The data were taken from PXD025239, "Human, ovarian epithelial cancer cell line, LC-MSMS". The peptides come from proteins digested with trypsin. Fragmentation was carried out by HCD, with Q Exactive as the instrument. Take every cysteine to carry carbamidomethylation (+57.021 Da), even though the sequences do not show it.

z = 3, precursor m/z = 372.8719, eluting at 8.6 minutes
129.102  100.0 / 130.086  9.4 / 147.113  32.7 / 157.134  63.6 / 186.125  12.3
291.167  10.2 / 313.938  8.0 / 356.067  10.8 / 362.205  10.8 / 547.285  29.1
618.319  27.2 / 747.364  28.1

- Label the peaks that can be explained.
  129.102	y1-H2O
130.086	y1-NH3
147.113	y1
157.134	a2
186.125	internal GK
291.167	y3
362.205	y4
547.285	y7
618.319	y8
747.364	y9

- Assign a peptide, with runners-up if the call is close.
  AIGKEAGGAAGSK (0.99)

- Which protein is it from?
  Dermokine (DMKN, Q6E0U4), residues 54 to 66.

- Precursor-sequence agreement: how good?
  The calculated value is m/z 372.8718, and the resulting error is +0.3 ppm.

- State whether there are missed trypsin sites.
  1 missed, following K4.